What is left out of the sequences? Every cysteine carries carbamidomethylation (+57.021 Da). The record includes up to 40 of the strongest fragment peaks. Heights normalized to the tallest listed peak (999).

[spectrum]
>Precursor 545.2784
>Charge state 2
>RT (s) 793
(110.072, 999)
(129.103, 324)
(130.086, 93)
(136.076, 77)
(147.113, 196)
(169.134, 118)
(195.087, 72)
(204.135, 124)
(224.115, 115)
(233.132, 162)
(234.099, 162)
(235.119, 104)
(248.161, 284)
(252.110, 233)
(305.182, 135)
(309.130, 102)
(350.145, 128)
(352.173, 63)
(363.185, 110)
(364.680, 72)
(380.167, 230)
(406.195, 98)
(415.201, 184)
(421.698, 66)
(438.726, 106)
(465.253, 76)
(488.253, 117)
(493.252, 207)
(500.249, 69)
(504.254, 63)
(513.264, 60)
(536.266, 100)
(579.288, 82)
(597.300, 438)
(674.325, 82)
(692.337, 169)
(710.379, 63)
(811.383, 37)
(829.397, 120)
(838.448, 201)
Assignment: GGHGAIPHDTK [good, 90%]
Modified residues: none | Chemical formula: C46H72N16O15 | Monoisotopic mass: 1088.5363 Da | Error: +5.4 ppm | Share of listed intensity explained: 74% | Bond coverage: 9 of 10 | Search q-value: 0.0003 | Observed mass: 1088.542 Da
Explained peaks: y1 (147.11), y2 (248.16), y3 (363.19), y4 (500.25), y5 (597.30), y6 (710.38), y8 (838.45), y9++ (488.25), b3 (252.11), b4 (309.13), b5 (380.17), b6 (493.25), b9++ (421.70), y1-H2O (129.10), y1-NH3 (130.09), y5-H2O (579.29), b3-H2O (234.10), a3 (224.12), a5 (352.17), a6 (465.25), precursor-H2O++ (536.27), int. GH (195.09), int. PH (235.12), int. PHD (350.15), imm H (110.07)

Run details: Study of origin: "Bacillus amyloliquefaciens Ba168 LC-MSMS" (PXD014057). Species of origin: Bacillus amyloliquefaciens. Sample details: strain: Ba168 (CGMCC 6462); material: culture supernatant proteins; medium: inorganic nitrogen medium (glucose, ammonium sulfate); time: 72 h; extract: ammonium sulfate precipitate, tryptic digest. Digestion: trypsin. Tandem mass spectra were obtained on Q Exactive.